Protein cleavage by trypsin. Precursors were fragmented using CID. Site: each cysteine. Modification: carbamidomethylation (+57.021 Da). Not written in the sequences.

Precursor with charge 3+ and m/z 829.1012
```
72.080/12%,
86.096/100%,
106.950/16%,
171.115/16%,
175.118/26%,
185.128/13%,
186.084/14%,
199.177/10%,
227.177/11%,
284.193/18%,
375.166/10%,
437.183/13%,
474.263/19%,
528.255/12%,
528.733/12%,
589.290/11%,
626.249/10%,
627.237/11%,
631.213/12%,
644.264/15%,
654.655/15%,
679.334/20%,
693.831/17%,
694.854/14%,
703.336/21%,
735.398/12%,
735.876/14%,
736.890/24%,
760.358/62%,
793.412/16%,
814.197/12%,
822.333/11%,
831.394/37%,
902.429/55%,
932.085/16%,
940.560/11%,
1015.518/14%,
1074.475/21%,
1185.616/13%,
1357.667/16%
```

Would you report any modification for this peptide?
Nope.

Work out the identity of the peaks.
86.096 -> immonium L/I, 175.118 -> y1, 185.128 -> internal-LA, 199.177 -> internal-LI-CO, 227.177 -> internal-LI, 375.166 -> internal-NPY, 474.263 -> y4, 589.290 -> y5, 626.249 -> b7-H2O, 627.237 -> b7-NH3, 644.264 -> b7, 703.336 -> y6, 760.358 -> y7, 831.394 -> y8, 902.429 -> y9, 1015.518 -> y10, 1074.475 -> b11, 1185.616 -> y12, 1357.667 -> b14

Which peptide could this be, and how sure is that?
GADNTANPYLGLIGLLAAGNDGIER - very likely

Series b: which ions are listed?
b7, b11 and b14.

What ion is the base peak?
The ion at m/z 86.096 is immonium L/I, corresponding to the immonium ion of leucine or isoleucine.

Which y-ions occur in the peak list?
y1, y4, y5, y6, y7, y8, y9, y10 and y12.

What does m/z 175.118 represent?
Ion: y1. m/z: 175.118. Corresponds to the last residue (R), charge 1+.